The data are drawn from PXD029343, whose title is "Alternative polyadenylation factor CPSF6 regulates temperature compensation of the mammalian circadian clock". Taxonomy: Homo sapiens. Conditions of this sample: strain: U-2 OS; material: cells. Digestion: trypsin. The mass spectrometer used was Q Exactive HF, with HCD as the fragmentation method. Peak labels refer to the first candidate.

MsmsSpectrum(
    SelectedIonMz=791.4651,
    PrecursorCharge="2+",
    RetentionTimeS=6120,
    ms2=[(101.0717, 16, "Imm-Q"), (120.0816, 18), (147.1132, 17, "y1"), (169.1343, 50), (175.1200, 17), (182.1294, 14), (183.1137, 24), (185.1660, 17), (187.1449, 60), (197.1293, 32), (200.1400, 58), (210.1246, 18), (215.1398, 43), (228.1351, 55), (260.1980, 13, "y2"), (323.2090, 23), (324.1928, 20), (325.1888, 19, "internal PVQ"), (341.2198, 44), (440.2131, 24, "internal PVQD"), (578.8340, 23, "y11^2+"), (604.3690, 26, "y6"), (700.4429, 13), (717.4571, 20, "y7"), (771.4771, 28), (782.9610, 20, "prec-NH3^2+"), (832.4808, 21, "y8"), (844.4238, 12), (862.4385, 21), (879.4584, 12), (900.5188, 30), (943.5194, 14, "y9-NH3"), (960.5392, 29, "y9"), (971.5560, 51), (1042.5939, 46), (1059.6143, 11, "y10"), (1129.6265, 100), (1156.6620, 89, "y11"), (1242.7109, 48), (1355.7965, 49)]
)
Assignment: ALAAVPVQDLGSTVIK (99%)
Modified residues: none
Formula: C71H124N18O22
Share of listed intensity explained: 28%
Bonds covered: 8 of 15
Source protein: Acetyl-CoA acetyltransferase, cytosolic (ACAT2, Q9BWD1)
Location: 24-39
Organism: Homo sapiens
Neutral mass: 1580.916 Da
Residues the ladder does not order: A1-V5, G11-V14